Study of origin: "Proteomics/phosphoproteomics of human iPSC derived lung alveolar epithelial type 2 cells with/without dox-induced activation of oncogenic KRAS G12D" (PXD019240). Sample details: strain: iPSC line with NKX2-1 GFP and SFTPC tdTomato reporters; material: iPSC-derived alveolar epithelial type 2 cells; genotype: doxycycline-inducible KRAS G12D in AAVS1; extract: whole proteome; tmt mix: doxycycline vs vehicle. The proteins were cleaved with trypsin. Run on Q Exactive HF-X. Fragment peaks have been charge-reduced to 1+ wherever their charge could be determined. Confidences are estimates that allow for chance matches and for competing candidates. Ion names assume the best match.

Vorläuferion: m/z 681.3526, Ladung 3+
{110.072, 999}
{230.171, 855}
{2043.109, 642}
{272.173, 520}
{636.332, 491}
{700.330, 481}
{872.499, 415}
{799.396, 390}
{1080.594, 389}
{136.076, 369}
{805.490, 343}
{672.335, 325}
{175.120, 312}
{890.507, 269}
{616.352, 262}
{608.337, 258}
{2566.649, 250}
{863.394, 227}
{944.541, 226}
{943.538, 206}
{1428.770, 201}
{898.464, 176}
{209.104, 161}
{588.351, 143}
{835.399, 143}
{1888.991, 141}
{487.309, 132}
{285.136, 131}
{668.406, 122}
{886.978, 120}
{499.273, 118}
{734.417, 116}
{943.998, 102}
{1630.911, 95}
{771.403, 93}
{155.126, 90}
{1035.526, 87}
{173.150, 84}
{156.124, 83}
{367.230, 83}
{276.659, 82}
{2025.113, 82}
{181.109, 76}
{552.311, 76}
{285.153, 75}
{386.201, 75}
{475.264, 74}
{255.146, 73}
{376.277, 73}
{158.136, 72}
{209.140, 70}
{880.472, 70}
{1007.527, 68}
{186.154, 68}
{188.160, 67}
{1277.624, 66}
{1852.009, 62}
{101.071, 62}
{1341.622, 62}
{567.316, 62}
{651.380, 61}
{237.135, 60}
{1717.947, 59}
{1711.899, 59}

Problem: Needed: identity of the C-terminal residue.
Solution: R, that is, arginine.

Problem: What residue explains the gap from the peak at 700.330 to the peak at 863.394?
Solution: The residue matching the gap of 163.064 is tyrosine (Y), residue mass 163.063.

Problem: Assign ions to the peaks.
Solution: {"y1+ +R": 175.120, "y4+ +ATQ": 475.264, "y5+ +I": 588.351, "y8+ +GNI": 872.499, "y9+ +A": 943.538, "y10+ +H": 1080.594, "b4+": 700.330, "b5+ +Y": 863.394, "b10+": 1341.622, "b3-CH4SO+": 499.273, "b4-CH4SO+": 636.332, "b5-CH4SO+": 799.396, "b6-CH4SO+": 898.464, "b7-CH4SO+": 1035.526, "b10-CH4SO+": 1277.624, "a4+": 672.335, "a5+": 835.399, "imm. Q": 101.071, "imm. H": 110.072, "imm. Y": 136.076, "tag ion": 230.171, "y9+ 13C": 944.541}

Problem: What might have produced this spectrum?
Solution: [TMT6plex]-M[Oxidation]EGHYVHAGNIIATQR, almost certain, 99%

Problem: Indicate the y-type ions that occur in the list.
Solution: y1, y4, y5, y8, y9 and y10.

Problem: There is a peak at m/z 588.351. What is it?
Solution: The ion at m/z 588.351 is y5+, corresponding to the last 5 residues (IATQR), charge 1+.